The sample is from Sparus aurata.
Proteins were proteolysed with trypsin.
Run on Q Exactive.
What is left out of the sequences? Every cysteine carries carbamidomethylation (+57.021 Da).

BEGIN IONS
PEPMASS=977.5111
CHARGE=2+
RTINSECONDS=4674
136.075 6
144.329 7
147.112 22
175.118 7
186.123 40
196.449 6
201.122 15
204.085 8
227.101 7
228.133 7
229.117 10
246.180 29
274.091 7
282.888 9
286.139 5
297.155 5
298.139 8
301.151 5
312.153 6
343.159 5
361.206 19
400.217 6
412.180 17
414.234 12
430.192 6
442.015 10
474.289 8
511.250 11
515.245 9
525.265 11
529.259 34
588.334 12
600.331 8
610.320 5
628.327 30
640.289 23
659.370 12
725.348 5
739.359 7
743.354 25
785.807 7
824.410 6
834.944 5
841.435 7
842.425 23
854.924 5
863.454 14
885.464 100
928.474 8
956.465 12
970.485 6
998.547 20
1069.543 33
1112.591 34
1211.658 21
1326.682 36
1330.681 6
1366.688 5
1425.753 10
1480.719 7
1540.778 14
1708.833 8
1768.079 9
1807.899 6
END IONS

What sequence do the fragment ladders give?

The precursor is at m/z 977.5111, its charge is 2+, and its neutral mass is 1953.008 Da.

Beginning at water plus a proton (19.018), read the y ions from the C-terminus:
y1 147.112: +128.094 = K
y2 246.180: +99.068 = V
y3 361.206: +115.026 = D
y4 474.289: +113.083 = L/I
y5 588.334: +114.045 = N
y6 659.370: +71.036 = A
y8 885.464: +226.094 = perhaps E + P (order unknown)
y9 998.547: +113.083 = L/I
y10 1112.591: +114.044 = N
y11 1211.658: +99.067 = V
y12 1326.682: +115.024 = D
y13 1425.753: +99.071 = V
y14 1540.778: +115.025 = D
How far from the last y ion to MH+? 413.24 = unidentified residues

The b ions, taken from the N-terminus, build up from a proton (1.007):
b2 229.117: +228.110 = perhaps D + L/I, or E + V, or M + P (order unknown)
b3 286.139: +57.022 = G
b4 414.234: +128.095 = K
b5 529.259: +115.025 = D
b6 628.327: +99.068 = V
b7 743.354: +115.027 = D
b8 842.425: +99.071 = V
b9 956.465: +114.040 = N
b10 1069.543: +113.078 = L/I
b? 1366.688: +297.145 = unidentified residues
b? 1480.719: +114.031 = N
b? 1708.833: +228.114 = perhaps D + L/I, or E + V (order unknown)
b? 1807.899: +99.066 = V
(MH+ - H2O) less the final b ion: 128.11 = K

Together the steps give {228.110}GKDVDVNL{226.094}ANLDVK, with each open stretch written as its mass. L = Leu or Ile.

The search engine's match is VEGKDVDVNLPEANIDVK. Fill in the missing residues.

- VE: calculated 228.111, observed 228.110
- PE: calculated 226.095, observed 226.094
Peptide mass: 1953.005 Da (calculated).

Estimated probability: 99%
Annotation: 885.46 -> y(8), 186.12 -> internal GK, 1326.68 -> y(12), 1112.59 -> y(10), 529.26 -> b(5), 1069.54 -> b(10), 628.33 -> b(6), 246.18 -> y(2), 743.35 -> b(7), 640.29 -> internal PEANID, 842.43 -> b(8), 147.11 -> y(1), 1211.66 -> y(11), 998.55 -> y(9), 361.21 -> y(3), 412.18 -> internal PEAN, 201.12 -> a(2), 1540.78 -> y(14), 863.45 -> y(16)++, 588.33 -> y(5), 659.37 -> y(6), 414.23 -> b(4), 956.47 -> b(9), 525.27 -> internal PEANI, 511.25 -> b(5)-H2O, 229.12 -> b(2), 1425.75 -> y(13), 928.47 -> a(9), 474.29 -> y(4), 600.33 -> a(6), 298.14 -> internal PEA, 1708.83 -> b(16), 227.10 -> internal PE, 228.13 -> internal NL, 1480.72 -> b(14), 1807.90 -> b(17), 400.22 -> internal GKDV, 430.19 -> internal EGKD, 824.41 -> b(8)-H2O, 1366.69 -> b(13), 343.16 -> internal NID, 610.32 -> b(6)-H2O, 854.92 -> b(16)++, 834.94 -> y(15)++, 286.14 -> b(3), 301.15 -> internal GKD, 725.35 -> b(7)-H2O